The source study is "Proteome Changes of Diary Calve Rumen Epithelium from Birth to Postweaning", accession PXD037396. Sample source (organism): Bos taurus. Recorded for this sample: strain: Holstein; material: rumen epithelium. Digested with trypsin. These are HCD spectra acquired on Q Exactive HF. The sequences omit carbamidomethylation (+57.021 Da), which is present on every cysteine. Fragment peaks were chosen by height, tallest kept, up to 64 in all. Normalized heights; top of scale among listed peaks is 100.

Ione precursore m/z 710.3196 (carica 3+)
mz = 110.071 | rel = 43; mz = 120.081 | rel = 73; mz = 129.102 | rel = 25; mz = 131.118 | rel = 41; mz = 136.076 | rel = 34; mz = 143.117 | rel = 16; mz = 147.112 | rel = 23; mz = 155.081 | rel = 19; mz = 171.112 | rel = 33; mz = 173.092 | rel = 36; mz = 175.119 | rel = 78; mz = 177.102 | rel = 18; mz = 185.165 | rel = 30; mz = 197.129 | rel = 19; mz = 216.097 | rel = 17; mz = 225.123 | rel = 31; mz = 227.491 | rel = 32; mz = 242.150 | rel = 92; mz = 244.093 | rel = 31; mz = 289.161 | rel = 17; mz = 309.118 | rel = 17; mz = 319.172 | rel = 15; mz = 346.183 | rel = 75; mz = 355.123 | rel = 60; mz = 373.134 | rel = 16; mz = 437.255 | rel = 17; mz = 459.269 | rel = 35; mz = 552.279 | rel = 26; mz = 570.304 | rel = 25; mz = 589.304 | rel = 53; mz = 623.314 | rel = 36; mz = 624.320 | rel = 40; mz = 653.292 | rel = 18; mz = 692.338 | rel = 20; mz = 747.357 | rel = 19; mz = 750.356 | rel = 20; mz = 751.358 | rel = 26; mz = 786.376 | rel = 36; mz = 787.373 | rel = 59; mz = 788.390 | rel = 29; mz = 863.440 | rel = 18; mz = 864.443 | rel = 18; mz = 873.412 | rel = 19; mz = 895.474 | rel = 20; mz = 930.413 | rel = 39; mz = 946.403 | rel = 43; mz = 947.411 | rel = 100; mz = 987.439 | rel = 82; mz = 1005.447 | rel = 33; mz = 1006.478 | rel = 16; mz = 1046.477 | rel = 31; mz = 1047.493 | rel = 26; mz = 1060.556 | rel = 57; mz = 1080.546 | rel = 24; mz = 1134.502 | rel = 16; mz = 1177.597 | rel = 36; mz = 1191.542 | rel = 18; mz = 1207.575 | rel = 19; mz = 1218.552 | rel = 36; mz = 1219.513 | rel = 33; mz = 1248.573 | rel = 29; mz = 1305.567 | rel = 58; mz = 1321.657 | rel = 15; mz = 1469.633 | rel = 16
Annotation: y1 175.119; y3 289.161; y4 346.183; y5 459.269; y7 747.357; y9 873.412; y10 930.413; y11 987.439; y12 1134.502; y13 1191.542; y14 1248.573; y15 1305.567; y15^2+ 653.292; b2 242.150; y6-17 570.304; b2-17 225.123; immonium F 120.081; immonium Y 136.076
Match: LQSSSASYGGGFGGGS(-h2o)CQLGGGR
Chance of being right: 85%
PTMs: dehydration on S16 | Molecular formula: C87H133N29O32S | Calculated monoisotopic mass: 2127.9392 Da | Precursor mass error: -1.1 ppm | Bonds covered: 13 of 22 | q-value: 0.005 | Protein: IF rod domain-containing protein (KRT13, A0A3Q1LJB2) | Protein's organism: Bos taurus | Residues whose order the peaks leave open: L1-Q2, S3-Y8, G15-S16, C17-Q18